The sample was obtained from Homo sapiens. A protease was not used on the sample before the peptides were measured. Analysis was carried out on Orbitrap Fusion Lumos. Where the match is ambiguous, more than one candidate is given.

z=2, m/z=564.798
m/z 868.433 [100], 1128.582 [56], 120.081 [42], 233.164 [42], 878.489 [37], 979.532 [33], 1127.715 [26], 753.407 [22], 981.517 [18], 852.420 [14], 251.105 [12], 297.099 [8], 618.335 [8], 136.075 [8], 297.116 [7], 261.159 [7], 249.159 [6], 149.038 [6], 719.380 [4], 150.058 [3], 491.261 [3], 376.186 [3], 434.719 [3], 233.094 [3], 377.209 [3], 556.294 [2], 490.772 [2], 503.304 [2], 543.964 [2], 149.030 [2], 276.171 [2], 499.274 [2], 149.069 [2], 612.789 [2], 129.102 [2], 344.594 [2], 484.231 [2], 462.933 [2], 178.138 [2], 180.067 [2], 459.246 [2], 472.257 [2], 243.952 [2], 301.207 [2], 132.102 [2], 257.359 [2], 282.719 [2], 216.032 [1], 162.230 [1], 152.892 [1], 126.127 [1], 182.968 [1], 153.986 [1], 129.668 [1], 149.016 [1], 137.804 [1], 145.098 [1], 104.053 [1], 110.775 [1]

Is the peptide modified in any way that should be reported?
No reportable modification.

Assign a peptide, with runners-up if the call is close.
1. FLDARFKTM, probability 98%

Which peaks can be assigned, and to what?
Imm-M 104.053, Imm-F 120.081, y1 150.058, y2-H2O 233.094, a2 233.164, y2 251.105, b2 261.159, internal FK 276.171, b3 376.186, y6++ 377.209, y7++ 434.719, y8++ 491.261, internal ARFK 503.304, y6 753.407, y7 868.433, b7 878.489, b8 979.532, y8 981.517, p 1128.582

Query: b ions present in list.
b2, b3, b7 and b8.

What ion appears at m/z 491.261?
m/z 491.261 is identified as y8++, representing the last 8 residues (LDARFKTM), charge 2+.